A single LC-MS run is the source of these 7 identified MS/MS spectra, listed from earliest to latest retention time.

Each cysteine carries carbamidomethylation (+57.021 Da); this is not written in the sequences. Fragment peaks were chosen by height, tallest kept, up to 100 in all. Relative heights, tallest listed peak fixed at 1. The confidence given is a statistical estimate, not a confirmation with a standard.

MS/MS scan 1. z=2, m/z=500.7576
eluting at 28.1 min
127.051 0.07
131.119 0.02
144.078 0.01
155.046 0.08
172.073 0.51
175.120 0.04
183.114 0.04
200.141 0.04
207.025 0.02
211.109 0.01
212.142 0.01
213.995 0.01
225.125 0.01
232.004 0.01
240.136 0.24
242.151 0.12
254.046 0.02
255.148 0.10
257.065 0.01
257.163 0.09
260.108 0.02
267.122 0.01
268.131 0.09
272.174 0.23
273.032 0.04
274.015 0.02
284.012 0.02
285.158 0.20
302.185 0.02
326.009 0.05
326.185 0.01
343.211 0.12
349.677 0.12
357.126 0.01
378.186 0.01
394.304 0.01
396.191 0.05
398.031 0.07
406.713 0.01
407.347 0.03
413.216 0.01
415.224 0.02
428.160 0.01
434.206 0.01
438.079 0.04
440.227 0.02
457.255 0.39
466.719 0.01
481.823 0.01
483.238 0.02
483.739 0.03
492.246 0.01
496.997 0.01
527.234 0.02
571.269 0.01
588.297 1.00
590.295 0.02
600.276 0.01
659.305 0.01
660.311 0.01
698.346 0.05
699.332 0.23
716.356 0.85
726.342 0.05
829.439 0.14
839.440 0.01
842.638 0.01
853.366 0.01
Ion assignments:
y5 588.297
y6 716.356
b2 172.073
y4 457.255
y2 272.174
y6-NH3 699.332
b3 285.158
y7 829.439
y3 343.211
internal IQ 242.151
y2-NH3 255.148
a3 257.163
b3-NH3 268.131
b2-NH3 155.046
b4-NH3 396.191
y1 175.120
y4-NH3 440.227
b5-NH3 527.234
y7++ 415.224
internal QM 260.108
y7-NH3++ 406.713
y5-NH3 571.269
prec-NH3++ 492.246
b4 413.216
y3-NH3 326.185
a2 144.078
Interpretation: GNIQMNAPR
Probability: 0.99

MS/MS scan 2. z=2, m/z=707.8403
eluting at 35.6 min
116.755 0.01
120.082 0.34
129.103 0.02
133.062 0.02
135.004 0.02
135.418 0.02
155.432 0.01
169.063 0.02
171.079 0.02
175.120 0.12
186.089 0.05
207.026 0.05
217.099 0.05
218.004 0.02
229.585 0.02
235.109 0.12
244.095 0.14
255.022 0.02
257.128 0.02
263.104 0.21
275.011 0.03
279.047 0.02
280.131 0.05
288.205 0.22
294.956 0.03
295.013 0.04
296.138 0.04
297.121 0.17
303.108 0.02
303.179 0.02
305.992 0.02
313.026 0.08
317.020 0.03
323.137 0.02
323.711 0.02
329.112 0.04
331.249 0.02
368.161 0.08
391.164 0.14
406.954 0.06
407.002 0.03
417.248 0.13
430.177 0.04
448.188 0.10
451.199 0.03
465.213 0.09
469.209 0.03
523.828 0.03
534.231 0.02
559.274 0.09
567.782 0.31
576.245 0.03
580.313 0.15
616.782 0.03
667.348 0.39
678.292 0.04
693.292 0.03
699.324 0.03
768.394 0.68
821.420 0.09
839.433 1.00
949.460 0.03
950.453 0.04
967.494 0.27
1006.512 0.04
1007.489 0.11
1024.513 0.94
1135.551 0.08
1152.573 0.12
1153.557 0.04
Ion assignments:
y7 839.433
y9 1024.513
y6 768.394
y5 667.348
F immonium 120.082
y10-H2O++ 567.782
y8 967.494
y2 288.205
b2 263.104
y4 580.313
b3 391.164
internal DQ 244.095
y3 417.248
y1 175.120
y10 1152.573
a2 235.109
y9-NH3 1007.489
b4 448.188
y7-H2O 821.420
y10-NH3 1135.551
internal QG 186.089
y9-H2O 1006.512
b4-H2O 430.177
b5 576.245
prec-NH3++ 699.324
internal GQA 257.128
Interpretation: FDQGQATSYEIR
Probability: 0.99

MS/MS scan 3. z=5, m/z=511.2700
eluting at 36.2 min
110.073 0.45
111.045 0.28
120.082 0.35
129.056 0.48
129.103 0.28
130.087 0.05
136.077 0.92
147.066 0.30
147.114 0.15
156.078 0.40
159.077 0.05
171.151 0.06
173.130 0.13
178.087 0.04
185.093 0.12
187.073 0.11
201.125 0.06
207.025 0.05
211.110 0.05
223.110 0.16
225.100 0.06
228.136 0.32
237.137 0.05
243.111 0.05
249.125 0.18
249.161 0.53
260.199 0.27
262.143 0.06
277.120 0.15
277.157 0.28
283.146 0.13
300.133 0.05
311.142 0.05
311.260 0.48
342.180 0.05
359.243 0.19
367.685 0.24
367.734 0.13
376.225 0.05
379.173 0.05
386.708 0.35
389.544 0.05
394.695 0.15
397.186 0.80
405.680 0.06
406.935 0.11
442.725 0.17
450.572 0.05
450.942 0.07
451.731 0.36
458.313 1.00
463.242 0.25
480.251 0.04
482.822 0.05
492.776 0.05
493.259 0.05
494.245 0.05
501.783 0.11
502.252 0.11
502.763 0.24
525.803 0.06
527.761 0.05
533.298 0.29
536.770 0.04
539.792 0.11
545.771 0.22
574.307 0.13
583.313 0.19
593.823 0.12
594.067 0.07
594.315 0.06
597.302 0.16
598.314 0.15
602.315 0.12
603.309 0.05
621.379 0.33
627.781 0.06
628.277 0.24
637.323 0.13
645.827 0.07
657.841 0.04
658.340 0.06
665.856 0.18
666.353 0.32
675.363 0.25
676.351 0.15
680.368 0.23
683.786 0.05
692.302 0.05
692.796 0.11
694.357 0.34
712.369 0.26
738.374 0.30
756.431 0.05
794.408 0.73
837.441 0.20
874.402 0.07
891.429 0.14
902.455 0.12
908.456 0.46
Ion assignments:
Y immonium 136.077
y4 397.186
H immonium 110.073
y1 156.078
y9++ 451.731
y14++ 694.357
b12-H2O++ 666.353
b12++ 675.363
y14+++ 463.242
y7++ 367.685
y11++ 545.771
b10++ 583.313
y9-H2O++ 442.725
a2 223.110
y6 597.302
b10-H2O++ 574.307
y9 902.455
y12++ 602.315
b9++ 539.792
y10++ 502.252
y13++ 645.827
y2-H2O 225.100
y2 243.111
b12+++ 450.572
y4-H2O 379.173
y3 300.133
y11-H2O++ 536.770
Interpretation: YSLKVHVNHSPSISTPAHSIPGSH
Probability: 0.98

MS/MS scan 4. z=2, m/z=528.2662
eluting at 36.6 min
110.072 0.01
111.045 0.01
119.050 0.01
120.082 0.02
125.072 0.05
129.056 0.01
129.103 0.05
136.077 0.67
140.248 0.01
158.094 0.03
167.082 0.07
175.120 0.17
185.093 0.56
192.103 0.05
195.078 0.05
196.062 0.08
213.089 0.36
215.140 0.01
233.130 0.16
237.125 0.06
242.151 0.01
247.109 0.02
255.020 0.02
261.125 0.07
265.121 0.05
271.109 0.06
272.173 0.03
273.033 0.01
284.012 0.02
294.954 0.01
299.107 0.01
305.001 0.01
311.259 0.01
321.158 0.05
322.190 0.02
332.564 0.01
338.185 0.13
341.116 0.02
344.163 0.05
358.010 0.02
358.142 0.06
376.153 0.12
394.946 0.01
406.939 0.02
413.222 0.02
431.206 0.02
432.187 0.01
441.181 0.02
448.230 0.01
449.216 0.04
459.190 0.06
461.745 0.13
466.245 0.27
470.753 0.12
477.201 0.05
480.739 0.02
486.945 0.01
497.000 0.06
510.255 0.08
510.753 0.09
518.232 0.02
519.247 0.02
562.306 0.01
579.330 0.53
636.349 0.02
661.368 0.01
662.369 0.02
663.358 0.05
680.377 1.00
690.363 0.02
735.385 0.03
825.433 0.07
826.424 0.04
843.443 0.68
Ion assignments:
y5 680.377
y6 843.443
Y immonium 136.077
a2 185.093
y4 579.330
b2 213.089
y3 466.245
y1 175.120
internal PY-CO 233.130
y7-H2O++ 461.745
y2 338.185
b3 376.153
y7++ 470.753
y6-H2O 825.433
internal PY 261.125
b4-H2O 459.190
b3-H2O 358.142
internal YT-CO 237.125
b4 477.201
b2-H2O 195.078
y2-NH3 321.158
internal YT 265.121
y5-NH3 663.358
y3-NH3 449.216
y1-NH3 158.094
y5-H2O 662.369
internal YT-H2O 247.109
y6-H2O++ 413.222
y3-H2O 448.230
y4-NH3 562.306
internal LQ 242.151
internal TL 215.140
Interpretation: DPYTLQYR
Probability: 0.99

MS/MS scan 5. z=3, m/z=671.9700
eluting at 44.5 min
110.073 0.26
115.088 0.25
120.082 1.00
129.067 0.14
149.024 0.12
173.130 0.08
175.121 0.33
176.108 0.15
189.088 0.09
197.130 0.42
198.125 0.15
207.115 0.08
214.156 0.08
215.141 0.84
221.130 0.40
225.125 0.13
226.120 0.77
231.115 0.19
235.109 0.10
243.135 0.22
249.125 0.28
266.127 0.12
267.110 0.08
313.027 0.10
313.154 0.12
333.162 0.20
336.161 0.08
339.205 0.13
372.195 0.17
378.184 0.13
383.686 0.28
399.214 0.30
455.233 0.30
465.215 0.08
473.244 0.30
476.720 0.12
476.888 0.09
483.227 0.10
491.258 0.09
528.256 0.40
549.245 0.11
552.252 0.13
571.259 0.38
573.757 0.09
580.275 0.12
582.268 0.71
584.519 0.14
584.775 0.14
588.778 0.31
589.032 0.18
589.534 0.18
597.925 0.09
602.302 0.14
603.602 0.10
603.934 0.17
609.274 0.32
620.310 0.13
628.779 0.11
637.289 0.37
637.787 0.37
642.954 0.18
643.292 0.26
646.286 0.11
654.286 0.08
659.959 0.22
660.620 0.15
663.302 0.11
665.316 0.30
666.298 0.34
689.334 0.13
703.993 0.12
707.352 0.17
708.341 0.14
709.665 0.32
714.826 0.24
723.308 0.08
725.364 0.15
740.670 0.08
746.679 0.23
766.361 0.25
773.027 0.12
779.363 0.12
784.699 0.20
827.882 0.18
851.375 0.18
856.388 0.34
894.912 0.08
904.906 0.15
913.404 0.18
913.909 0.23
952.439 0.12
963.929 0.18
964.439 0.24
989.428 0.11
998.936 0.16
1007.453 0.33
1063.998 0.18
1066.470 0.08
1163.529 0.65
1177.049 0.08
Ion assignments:
y10++ 582.268
y10 1163.529
y4 528.256
y15+++ 571.259
y11-NH3++ 637.787
y11-H2O++ 637.289
y15++ 856.388
prec-NH3+++ 666.298
prec++ 1007.453
y1 175.121
y16+++ 609.274
y3 399.214
y5 665.316
y6++ 383.686
H immonium 110.073
y17+++ isotope 643.292
y6 766.361
y12++ 714.826
y17++ isotope 964.439
y16++ isotope 913.909
y5++ 333.162
y17+++ 642.954
y16++ 913.404
y14++ 827.882
y17++ 963.929
b8 851.375
y16-NH3++ 904.906
y8 952.439
y8++ 476.720
y13++ 779.363
y11++ 646.286
y10-NH3++ 573.757
b2 189.088
b7 723.308
y9 1066.470
Interpretation: STNGPEHQPNGETHESHR
Probability: 0.99

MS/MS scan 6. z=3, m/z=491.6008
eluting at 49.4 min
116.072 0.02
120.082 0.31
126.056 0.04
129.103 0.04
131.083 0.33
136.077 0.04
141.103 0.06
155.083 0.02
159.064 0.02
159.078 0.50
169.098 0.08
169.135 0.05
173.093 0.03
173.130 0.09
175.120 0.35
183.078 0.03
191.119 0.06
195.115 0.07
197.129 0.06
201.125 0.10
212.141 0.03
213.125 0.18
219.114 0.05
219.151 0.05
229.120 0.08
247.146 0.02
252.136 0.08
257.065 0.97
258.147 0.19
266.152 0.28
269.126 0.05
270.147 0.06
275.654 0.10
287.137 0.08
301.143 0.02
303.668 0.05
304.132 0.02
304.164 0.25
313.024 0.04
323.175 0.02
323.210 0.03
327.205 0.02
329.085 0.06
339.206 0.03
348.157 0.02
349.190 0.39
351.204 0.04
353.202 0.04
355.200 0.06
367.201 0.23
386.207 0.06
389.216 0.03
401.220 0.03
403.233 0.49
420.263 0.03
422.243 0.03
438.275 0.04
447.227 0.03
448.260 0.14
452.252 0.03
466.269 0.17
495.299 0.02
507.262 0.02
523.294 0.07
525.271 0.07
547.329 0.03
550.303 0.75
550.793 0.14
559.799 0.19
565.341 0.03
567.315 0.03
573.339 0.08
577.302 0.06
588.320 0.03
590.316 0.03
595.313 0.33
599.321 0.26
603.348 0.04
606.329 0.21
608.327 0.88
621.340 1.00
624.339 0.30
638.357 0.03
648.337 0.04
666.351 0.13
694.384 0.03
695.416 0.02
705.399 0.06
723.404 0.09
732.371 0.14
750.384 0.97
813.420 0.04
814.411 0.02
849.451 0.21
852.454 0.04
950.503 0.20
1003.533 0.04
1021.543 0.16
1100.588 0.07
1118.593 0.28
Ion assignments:
y5 621.340
y6 750.384
y11++ 608.327
y4 550.303
b2 159.078
y3 403.233
y1 175.120
a2 131.083
internal PPATVE 595.313
F immonium 120.082
b7 624.339
y10 1118.593
internal PPA 266.152
y11-H2O++ 599.321
y2 304.164
internal PPAT 367.201
y7 849.451
b7-H2O 606.329
y8 950.503
y10++ 559.799
b3 258.147
internal PPATV 466.269
y9 1021.543
y6-H2O 732.371
y10-H2O++ 550.793
internal TV 201.125
y4++ 275.654
internal TV-CO 173.130
b8 723.404
internal PA 169.098
y2-NH3 287.137
internal VE 229.120
internal PAT-H2O 252.136
internal PP 195.115
b6 523.294
y10-H2O 1100.588
internal AF-CO 191.119
internal PA-CO 141.103
b8-H2O 705.399
internal VP 197.129
internal PAT 270.147
y3-NH3 386.207
b4 355.200
internal VP-CO 169.135
internal FV-CO 219.151
internal AF 219.114
b9 852.454
y9-H2O 1003.533
b5 452.252
internal AT 173.093
internal VEAF 447.227
internal AT-H2O 155.083
internal EAF 348.157
a6 495.299
internal FV 247.146
a4 327.205
a8 695.416
Interpretation: SAVPPATVEAFVER
Probability: 0.99

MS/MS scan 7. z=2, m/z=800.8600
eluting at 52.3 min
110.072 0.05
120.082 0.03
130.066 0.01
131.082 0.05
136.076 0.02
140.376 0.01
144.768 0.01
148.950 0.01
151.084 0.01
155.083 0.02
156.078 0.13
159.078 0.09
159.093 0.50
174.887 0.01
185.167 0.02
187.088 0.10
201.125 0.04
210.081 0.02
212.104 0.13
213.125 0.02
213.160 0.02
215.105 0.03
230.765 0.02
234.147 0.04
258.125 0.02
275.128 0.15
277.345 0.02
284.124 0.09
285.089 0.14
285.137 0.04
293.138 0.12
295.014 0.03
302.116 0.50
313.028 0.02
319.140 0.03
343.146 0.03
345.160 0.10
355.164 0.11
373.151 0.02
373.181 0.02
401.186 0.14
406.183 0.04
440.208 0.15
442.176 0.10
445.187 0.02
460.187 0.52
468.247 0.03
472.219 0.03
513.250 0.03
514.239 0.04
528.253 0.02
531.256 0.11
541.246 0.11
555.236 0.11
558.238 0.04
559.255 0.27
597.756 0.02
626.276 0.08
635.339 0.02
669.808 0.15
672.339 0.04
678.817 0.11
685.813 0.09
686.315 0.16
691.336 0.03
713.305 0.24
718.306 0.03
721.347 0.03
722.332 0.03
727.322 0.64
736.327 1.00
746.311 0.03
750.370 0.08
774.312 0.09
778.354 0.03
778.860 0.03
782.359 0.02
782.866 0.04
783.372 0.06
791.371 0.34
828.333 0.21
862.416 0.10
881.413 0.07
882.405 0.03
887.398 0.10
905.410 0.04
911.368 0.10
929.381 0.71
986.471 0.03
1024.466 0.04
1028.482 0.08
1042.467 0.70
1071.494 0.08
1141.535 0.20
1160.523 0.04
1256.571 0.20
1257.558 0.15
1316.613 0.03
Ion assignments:
y8 929.381
y9 1042.467
b4 460.187
internal WD 302.116
W immonium 159.093
b5 559.255
y6 713.305
y7 828.333
y10 1141.535
y11 1256.571
y3 440.208
y2-H2O 275.128
internal WDV 401.186
y1 156.078
y2 293.138
y4 555.236
b5-H2O 541.246
y8-H2O 911.368
b3 345.160
b4-H2O 442.176
b2 159.078
b10-H2O 1028.482
y5 626.276
H immonium 110.072
a2 131.082
y9-H2O 1024.466
b6 672.339
internal FH 285.137
F immonium 120.082
internal AWDV 472.219
internal DV 215.105
internal VI-CO 185.167
internal VI 213.160
internal AWD 373.151
internal AW 258.125
Interpretation: SAWDVITDSADFHH
Probability: 0.99

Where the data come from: Origin (species): Homo sapiens. Peptide fragmentation: HCD.